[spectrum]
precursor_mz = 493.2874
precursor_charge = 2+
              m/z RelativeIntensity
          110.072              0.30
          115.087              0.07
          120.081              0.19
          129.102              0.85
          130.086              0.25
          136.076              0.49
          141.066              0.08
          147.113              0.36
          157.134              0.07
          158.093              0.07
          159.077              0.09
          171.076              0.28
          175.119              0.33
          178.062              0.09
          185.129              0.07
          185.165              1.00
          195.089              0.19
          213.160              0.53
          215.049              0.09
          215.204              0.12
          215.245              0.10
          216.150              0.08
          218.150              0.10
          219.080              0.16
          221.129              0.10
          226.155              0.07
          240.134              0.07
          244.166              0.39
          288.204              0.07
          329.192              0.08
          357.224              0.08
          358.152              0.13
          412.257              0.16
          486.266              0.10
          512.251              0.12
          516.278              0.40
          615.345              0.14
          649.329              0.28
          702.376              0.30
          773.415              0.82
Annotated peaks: y1-18 (129.102); y1-17 (130.086); int. AS-18 (141.066); y1 (147.113); int. LA-28 (157.134); int. AS (159.077); int. LA (185.129); a2 (185.165); b2 (213.160); y5-18^2+ (221.129); y2-18 (226.155); y2 (244.166); y6 (516.278); y7 (615.345); y8 (702.376); y9 (773.415)
Assignment: VLASVGGSAPK
Est. probability: 99%
Mods: none
Molecular formula: C43H76N12O14
Calculated mass: 984.5604 Da
Precursor error: -0.2 ppm
Share of listed intensity explained: 60%
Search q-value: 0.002
Organism: Brachypodium distachyon

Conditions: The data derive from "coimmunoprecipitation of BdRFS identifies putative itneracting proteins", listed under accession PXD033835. This sample is of Brachypodium distachyon origin. Proteins were proteolysed with trypsin. Measurements were performed with Q Exactive HF as the instrument. Multiply charged fragments may be listed at their singly charged m/z, since the data were charge-deconvoluted.